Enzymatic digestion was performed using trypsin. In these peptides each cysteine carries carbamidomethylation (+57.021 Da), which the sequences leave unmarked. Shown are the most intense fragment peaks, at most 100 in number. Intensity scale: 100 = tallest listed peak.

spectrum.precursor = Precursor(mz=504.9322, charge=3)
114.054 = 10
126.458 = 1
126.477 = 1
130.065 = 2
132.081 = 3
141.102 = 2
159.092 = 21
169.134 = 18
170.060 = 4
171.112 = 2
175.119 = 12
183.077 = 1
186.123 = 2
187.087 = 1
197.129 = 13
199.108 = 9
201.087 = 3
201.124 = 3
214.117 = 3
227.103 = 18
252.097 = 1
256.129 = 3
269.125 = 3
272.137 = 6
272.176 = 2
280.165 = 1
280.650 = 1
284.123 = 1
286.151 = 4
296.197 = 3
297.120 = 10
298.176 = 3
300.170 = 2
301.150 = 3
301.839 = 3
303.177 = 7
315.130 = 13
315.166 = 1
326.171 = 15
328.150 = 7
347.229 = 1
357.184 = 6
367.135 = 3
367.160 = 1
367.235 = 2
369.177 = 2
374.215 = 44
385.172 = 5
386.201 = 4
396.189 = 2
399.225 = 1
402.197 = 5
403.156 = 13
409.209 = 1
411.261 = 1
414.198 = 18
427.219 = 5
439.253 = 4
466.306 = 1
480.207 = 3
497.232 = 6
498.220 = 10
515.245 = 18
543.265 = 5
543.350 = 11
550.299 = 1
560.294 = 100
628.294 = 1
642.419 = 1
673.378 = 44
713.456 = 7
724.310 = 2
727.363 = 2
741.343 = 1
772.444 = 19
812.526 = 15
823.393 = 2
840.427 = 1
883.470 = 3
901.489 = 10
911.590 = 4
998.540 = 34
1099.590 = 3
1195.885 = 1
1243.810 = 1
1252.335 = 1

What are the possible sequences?
(+42.01)-ASNVTPEVLWAQR [almost certain]

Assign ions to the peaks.
560.294 -> y4 | 673.378 -> y5 | 374.215 -> y3 | 998.540 -> y8 | 159.092 -> immonium W | 772.444 -> y6 | 227.103 -> internal-PE | 414.198 -> b4 | 515.245 -> b5 | 326.171 -> internal-PEV | 315.130 -> b3 | 175.119 -> y1 | 114.054 -> b1 | 297.120 -> b3-H2O | 498.220 -> b5-NH3 | 901.489 -> y7 | 199.108 -> internal-TP | 303.177 -> y2 | 328.150 -> internal-TPE | 497.232 -> b5-H2O | 357.184 -> y3-NH3 | 272.137 -> y4-NH3++ | 402.197 -> internal-SNVT | 543.265 -> y4-NH3 | 427.219 -> internal-VTPE | 286.151 -> y2-NH3 | 439.253 -> internal-PEVL | 386.201 -> a4 | 301.150 -> internal-SNV | 201.124 -> internal-VT | 201.087 -> b2 | 1099.590 -> y9 | 883.470 -> y7-H2O | 298.176 -> internal-VTP | 214.117 -> internal-NV | 396.189 -> b4-H2O | 171.112 -> internal-TP-CO | 724.310 -> b7-NH3 | 272.176 -> internal-LW-CO | 300.170 -> internal-LW | 186.123 -> internal-NV-CO | 280.650 -> y4++ | 550.299 -> y9++ | 183.077 -> b2-H2O | 315.166 -> internal-NVT | 741.343 -> b7 | 280.165 -> internal-VTP-H2O

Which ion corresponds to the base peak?
m/z 560.294 is labelled y4, which refers to the last 4 residues (WAQR), charge 1+.